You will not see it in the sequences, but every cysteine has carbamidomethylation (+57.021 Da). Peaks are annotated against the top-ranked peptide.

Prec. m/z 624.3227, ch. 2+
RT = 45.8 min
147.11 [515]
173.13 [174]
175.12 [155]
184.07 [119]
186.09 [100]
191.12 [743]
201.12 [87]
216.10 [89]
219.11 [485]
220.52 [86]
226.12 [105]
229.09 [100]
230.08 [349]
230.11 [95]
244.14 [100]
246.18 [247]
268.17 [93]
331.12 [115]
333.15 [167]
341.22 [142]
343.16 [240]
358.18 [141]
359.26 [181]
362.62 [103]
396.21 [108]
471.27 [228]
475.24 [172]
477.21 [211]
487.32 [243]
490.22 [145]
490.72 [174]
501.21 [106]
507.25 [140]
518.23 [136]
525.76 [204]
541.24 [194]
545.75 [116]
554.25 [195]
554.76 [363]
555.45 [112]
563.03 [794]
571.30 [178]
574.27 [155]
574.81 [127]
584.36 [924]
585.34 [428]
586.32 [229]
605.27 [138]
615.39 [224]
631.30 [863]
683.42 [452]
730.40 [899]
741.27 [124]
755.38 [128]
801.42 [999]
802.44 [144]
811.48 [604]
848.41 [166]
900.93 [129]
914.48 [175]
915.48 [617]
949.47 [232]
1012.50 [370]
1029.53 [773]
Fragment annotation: 147.11 = y1 +K; 246.18 = y2 +V; 359.26 = y3 +L; 487.32 = y4 +Q; 615.39 = y5 +Q; 730.40 = y6 +D; 915.48 = y8 +NA; 1029.53 = y9 +N; 219.11 = b2 +FA; 333.15 = b3 +N; 518.23 = b5 +NA; 1012.50 = y9-NH3; 501.21 = b5-NH3; 191.12 = a2; 341.22 = int(QLV)
Interpretation: FANNADQQLVK
Reliability: 99%
Formula: C54H86N16O18; Calculated mass: 1246.6306 Da; Share of listed intensity explained: 34%; Bond coverage: 8 of 10; From protein: PCI domain-containing protein 2 (PCID2, Q5JVF3); Species: Homo sapiens; Observed mass: 1246.631 Da; Order not shown by the fragments: F1-A2, N4-A5

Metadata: The sample was sourced from Homo sapiens. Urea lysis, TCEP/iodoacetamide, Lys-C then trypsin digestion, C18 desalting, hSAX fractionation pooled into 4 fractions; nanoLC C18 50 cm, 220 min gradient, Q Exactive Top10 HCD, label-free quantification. Sample details: strain: NB4; material: cells; medium: RPMI-1640; method: label-free nanoLC-MS/MS, Q Exactive, Top10 HCD. Fragmented using HCD.